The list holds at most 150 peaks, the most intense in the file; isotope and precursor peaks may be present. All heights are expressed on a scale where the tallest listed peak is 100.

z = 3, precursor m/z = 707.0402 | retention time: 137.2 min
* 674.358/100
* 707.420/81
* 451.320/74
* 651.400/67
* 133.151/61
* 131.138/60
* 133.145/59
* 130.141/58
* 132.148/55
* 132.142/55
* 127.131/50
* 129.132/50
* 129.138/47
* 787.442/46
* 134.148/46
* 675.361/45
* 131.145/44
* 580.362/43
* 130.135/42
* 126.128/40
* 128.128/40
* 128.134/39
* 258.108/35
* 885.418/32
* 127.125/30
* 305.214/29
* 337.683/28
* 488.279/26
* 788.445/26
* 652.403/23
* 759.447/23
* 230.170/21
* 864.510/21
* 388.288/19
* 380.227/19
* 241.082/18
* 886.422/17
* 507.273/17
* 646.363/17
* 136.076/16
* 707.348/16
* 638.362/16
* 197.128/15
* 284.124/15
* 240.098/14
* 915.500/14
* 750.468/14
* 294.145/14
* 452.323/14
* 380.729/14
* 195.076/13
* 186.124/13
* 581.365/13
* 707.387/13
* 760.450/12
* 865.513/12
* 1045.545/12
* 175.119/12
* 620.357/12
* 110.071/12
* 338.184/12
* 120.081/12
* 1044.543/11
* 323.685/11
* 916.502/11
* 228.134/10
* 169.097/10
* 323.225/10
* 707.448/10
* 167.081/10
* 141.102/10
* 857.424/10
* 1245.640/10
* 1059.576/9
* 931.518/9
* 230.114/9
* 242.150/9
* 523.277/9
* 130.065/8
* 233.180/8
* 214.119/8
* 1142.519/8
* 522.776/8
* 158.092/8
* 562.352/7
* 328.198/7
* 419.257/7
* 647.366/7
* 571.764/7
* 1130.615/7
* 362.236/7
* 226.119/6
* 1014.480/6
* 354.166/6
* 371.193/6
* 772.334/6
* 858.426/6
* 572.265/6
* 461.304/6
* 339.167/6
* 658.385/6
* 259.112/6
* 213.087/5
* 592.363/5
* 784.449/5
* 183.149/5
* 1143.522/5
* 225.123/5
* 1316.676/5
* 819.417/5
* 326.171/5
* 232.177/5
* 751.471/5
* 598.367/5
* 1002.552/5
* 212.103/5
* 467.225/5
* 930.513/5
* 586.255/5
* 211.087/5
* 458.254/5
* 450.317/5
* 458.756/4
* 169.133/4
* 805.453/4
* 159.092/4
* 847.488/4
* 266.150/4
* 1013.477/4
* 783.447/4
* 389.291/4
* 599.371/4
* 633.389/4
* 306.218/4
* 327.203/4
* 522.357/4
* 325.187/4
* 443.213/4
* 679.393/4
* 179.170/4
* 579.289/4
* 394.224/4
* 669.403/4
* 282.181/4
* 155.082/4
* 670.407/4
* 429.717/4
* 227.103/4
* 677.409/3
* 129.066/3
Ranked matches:
1. [+304.2071]-GGS[+79.9663]WIQEINVAEK[+304.2071] (high, 99%)
Modified residues: a TMTpro tag on the N-terminus, phosphorylation on S3 and a TMTpro tag on K13
Calculated monoisotopic mass: 2118.1008 Da
Precursor error: -0.9 ppm
Species: Homo sapiens
Neutral mass: 2118.099 Da
Residues whose order the peaks leave open: none
Identified fragments: 126.128 -> reporter, 127.125 -> reporter, 127.131 -> reporter, 128.128 -> reporter, 128.134 -> reporter, 129.132 -> reporter, 129.138 -> reporter, 130.135 -> reporter, 130.141 -> reporter, 131.138 -> reporter, 131.145 -> reporter, 132.142 -> reporter, 132.148 -> reporter, 133.145 -> reporter, 133.151 -> reporter, 134.148 -> reporter, 159.092 -> W immonium, 186.124 -> int. NV-CO, 214.119 -> int. NV, 228.134 -> int. IN, 230.114 -> int. QE-CO, 240.098 -> int. QE-H2O, 242.150 -> int. IQ, 258.108 -> int. QE, 259.112 -> int. QE iso1, 305.214 -> cleaved tag, 306.218 -> cleaved tag iso1, 327.203 -> int. INV, 362.236 -> b1, 371.193 -> int. IQE, 419.257 -> b2, 451.320 -> y1, 452.323 -> y1 iso1, 488.279 -> b3-H3PO4, 562.352 -> y2-H2O, 580.362 -> y2, 581.365 -> y2 iso1, 586.255 -> b3, 633.389 -> y3-H2O, 651.400 -> y3, 652.403 -> y3 iso1, 674.358 -> b4-H3PO4, 675.361 -> b4-H3PO4 iso1, 750.468 -> y4, 751.471 -> y4 iso1, 772.334 -> b4, 787.442 -> b5-H3PO4, 788.445 -> b5-H3PO4 iso1, 847.488 -> y5-NH3, 857.424 -> a5, 858.426 -> a5 iso1, 864.510 -> y5, 865.513 -> y5 iso1, 885.418 -> b5, 886.422 -> b5 iso1, 915.500 -> b6-H3PO4, 916.502 -> b6-H3PO4 iso1, 1013.477 -> b6, 1044.543 -> b7-H3PO4, 1045.545 -> b7-H3PO4 iso1, 1142.519 -> b7, 1143.522 -> b7 iso1

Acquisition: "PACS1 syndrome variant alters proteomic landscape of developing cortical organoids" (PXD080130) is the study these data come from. The sample under study is from Homo sapiens. The sample: material: cortical organoids. Proteolysis was carried out with trypsin. Peptides were fragmented with HCD and the spectra were recorded on Orbitrap Fusion Lumos.